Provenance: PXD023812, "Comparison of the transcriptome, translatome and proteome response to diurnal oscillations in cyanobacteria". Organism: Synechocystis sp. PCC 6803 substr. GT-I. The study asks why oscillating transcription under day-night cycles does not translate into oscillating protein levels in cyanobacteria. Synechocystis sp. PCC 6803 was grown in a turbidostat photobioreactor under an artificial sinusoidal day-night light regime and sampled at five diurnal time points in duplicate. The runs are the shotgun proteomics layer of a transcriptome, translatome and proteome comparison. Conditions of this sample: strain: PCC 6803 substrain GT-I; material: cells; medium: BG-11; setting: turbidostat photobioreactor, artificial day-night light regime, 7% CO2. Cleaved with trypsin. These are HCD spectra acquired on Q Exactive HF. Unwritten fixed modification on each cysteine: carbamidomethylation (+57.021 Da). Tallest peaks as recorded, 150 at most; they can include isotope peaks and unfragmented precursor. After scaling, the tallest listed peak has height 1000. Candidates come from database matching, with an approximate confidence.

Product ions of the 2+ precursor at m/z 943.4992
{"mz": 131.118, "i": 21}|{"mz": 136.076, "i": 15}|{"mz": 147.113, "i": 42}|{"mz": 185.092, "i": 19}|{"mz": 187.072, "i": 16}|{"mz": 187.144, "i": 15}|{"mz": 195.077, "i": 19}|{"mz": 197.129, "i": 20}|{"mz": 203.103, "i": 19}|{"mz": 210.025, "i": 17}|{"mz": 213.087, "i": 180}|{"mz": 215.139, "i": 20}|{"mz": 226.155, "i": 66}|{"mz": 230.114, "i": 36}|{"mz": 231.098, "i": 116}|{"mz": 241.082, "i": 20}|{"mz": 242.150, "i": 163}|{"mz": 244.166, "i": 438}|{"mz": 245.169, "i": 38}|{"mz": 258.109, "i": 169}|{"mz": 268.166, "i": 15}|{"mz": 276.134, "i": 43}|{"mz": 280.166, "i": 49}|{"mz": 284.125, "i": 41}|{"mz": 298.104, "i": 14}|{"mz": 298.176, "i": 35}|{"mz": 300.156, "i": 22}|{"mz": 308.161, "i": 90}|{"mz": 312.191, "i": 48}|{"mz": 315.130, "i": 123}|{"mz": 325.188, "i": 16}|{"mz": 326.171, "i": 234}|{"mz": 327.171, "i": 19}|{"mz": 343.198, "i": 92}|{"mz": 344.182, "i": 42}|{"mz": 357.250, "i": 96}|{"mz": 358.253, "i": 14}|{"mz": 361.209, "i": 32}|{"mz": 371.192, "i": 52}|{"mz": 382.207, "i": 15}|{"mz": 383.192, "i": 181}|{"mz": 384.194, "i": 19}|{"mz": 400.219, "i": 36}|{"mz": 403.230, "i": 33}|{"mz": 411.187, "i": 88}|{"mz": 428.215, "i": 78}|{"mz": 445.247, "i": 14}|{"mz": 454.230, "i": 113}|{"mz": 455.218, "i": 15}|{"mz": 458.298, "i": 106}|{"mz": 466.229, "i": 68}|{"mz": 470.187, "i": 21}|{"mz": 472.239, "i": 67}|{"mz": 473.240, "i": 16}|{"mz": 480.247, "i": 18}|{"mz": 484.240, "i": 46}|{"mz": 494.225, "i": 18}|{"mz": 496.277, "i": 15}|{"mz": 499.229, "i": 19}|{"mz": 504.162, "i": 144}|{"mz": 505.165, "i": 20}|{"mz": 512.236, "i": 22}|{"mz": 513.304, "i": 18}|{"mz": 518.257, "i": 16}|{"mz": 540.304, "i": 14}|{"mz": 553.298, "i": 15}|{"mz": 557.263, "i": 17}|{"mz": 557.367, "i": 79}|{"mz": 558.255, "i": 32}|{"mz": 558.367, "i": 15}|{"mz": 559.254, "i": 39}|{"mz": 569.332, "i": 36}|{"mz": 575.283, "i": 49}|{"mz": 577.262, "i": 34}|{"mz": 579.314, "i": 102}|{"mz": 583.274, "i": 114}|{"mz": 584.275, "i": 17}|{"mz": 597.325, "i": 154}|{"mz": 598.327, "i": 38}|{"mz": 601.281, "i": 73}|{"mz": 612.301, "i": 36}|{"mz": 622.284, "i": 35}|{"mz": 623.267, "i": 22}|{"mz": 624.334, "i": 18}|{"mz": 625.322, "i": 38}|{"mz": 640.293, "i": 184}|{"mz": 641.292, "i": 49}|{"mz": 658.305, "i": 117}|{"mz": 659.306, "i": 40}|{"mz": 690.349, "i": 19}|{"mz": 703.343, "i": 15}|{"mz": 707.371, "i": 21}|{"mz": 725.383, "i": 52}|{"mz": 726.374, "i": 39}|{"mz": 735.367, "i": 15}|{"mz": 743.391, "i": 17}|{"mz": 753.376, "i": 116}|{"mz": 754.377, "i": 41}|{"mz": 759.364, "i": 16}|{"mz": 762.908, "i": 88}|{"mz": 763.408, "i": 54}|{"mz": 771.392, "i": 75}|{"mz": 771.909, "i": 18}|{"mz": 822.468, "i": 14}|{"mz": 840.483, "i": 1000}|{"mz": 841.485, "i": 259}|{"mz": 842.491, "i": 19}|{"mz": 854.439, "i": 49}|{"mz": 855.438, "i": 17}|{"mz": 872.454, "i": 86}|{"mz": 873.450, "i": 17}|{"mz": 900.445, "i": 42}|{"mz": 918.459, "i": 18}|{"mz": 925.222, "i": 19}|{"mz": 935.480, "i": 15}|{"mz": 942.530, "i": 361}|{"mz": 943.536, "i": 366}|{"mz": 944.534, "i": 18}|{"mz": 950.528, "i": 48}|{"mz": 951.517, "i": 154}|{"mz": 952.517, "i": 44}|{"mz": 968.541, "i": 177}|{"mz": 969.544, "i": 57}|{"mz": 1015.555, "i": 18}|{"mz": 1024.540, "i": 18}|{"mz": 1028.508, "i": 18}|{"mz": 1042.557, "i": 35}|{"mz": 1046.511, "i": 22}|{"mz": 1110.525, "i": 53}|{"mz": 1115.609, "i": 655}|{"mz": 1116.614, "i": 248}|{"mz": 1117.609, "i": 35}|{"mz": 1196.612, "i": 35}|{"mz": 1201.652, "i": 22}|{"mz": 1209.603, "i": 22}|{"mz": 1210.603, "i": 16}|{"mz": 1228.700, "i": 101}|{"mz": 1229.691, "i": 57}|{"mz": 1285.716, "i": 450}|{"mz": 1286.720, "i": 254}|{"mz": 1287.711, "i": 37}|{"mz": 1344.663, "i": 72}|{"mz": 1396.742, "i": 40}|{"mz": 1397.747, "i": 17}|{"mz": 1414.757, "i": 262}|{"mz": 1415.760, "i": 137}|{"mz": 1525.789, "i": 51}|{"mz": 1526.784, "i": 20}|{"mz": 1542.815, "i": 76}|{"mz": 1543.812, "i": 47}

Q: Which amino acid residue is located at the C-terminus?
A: That is lysine (K).

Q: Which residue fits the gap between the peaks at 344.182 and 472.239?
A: They sit 128.057 apart, and that matches glutamine (Q) (residue mass 128.059).

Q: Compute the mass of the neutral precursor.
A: 1884.984 Da, calculated as (m/z − 1.00728) × 2.

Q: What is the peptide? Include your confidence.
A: ETIQEGIFQPGEVTLPK 99%

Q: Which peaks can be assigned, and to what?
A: 147.113 [y1] | 244.166 [y2] | 357.250 [y3] | 458.298 [y4] | 557.367 [y5] | 840.483 [y8] | 968.541 [y9] | 1115.609 [y10] | 1228.700 [y11] | 1285.716 [y12] | 1414.757 [y13] | 1542.815 [y14] | 771.909 [y14^2] | 231.098 [b2] | 344.182 [b3] | 472.239 [b4] | 601.281 [b5] | 658.305 [b6] | 771.392 [b7] | 918.459 [b8] | 1046.511 [b9] | 226.155 [y2-H2O] | 822.468 [y8-H2O] | 950.528 [y9-H2O] | 951.517 [y9-NH3] | 1396.742 [y13-H2O] | 1525.789 [y14-NH3] | 762.908 [y14-H2O^2] | 213.087 [b2-H2O] | 326.171 [b3-H2O] | 454.230 [b4-H2O] | 455.218 [b4-NH3] | 583.274 [b5-H2O] | 640.293 [b6-H2O] | 753.376 [b7-H2O] | 900.445 [b8-H2O] | 1028.508 [b9-H2O] | 203.103 [a2] | 743.391 [a7] | 187.072 [internal EG] | 187.144 [internal TI-CO] | 197.129 [internal TI-H2O] | 215.139 [internal TI] | 230.114 [internal QE-CO] | 242.150 [internal IQ] | 258.109 [internal QE] | 276.134 [internal FQ] | 284.125 [internal PGE] | 300.156 [internal EGI] | 312.191 [internal TLP] | 315.130 [internal QEG] | 325.188 [internal TIQ-H2O] | 343.198 [internal TIQ] | 371.192 [internal IQE] | 383.192 [internal PGEV] | 428.215 [internal IQEG] | 484.240 [internal PGEVT] | 597.325 [internal PGEVTL] | 245.169 [y2+i] | 327.171 [b3-H2O+i] | 358.253 [y3+i] | 384.194 [internal PGEV+i] | 473.240 [b4+i] | 558.367 [y5+i] | 584.275 [b5-H2O+i] | 598.327 [internal PGEVTL+i] | 641.292 [b6-H2O+i] | 659.306 [b6+i] | 754.377 [b7-H2O+i] | 763.408 [y14-H2O^2+i] | 841.485 [y8+i] | 842.491 [y8+2i] | 952.517 [y9-NH3+i] | 969.544 [y9+i] | 1116.614 [y10+i] | 1117.609 [y10+2i] | 1286.720 [y12+i] | 1397.747 [y13-H2O+i] | 1415.760 [y13+i] | 1526.784 [y14-NH3+i] | 1543.812 [y14+i]

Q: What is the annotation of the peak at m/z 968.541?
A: m/z 968.541 represents y9, namely the last 9 residues (QPGEVTLPK), charge 1+.